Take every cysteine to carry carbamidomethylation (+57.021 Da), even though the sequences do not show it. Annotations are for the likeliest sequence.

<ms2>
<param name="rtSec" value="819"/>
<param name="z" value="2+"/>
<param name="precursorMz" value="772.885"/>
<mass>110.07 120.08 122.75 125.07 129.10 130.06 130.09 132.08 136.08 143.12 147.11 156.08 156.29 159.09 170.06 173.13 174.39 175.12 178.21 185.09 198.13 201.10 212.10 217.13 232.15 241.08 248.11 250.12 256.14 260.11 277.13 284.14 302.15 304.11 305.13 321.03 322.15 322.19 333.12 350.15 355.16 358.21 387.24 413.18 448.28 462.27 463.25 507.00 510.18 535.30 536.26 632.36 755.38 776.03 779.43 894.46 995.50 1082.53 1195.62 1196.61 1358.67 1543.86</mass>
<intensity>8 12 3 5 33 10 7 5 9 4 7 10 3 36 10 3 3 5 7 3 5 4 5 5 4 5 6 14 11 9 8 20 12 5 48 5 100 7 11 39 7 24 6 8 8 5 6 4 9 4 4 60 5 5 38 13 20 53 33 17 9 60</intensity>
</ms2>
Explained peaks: 147.11 -> y1, 448.28 -> y4, 535.30 -> y5, 632.36 -> y6, 779.43 -> y7, 894.46 -> y8, 995.50 -> y9, 1082.53 -> y10, 1195.62 -> y11, 1358.67 -> y12, 350.15 -> b2, 129.10 -> y1-H2O, 130.09 -> y1-NH3, 322.15 -> a2, 185.09 -> int PS, 304.11 -> int STD, 120.08 -> imm(F), 136.08 -> imm(Y), 159.09 -> imm(W)
Proposed peptide: WYLSTDFPSTSIK
Reliability: high, 99%
Modifications: none
Matched intensity: 54%

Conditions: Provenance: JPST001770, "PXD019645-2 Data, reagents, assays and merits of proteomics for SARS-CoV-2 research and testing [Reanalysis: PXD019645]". Enzyme used for proteolysis: trypsin. Mass spectrometer: Orbitrap Fusion Lumos.